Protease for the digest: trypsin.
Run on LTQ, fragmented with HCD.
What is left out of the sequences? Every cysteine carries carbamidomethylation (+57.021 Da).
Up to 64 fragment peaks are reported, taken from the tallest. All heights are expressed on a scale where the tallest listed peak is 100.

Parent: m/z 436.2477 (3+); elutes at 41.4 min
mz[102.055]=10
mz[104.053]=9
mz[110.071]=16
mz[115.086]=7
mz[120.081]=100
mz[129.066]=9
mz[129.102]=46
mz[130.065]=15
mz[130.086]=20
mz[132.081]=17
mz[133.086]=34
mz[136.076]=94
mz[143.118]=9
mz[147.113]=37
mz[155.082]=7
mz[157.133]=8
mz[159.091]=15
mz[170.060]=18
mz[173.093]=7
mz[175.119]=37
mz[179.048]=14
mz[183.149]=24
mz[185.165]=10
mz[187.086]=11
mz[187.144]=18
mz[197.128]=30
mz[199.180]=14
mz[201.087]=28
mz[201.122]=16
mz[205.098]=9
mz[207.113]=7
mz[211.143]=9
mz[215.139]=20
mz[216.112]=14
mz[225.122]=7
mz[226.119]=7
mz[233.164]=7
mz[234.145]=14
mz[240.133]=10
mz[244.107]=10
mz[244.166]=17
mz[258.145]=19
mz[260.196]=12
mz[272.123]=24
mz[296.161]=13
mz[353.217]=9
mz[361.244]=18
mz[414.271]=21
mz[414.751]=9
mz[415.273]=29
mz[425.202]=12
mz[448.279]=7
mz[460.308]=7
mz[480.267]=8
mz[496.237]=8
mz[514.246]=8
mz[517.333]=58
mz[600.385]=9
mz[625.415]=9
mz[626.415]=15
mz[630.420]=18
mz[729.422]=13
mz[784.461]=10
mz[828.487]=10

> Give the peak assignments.
y1 +K at 147.113, y2 +I at 260.196, y3 +T at 361.244, y4 +V at 460.308, y5 +G at 517.333, y6 +L at 630.420, b5 at 514.246, y1-H2O at 129.102, y1-NH3 at 130.086, b2-H2O at 225.122, b3-H2O at 296.161, b4-H2O at 425.202, b5-H2O at 496.237, a1 at 102.055, a2 at 215.139, int GVT-H2O at 240.133, int GVT at 258.145, int AEA at 272.123, imm(Y) at 136.076

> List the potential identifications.
EIAEAYLGVTIK 99%

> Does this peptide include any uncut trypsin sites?
Count: 0.

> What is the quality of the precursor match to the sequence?
The calculated value is m/z 436.2466, and the resulting error is +2.5 ppm.

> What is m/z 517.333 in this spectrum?
The signal at m/z 517.333 corresponds to y5, namely the last 5 residues (GVTIK), charge 1+.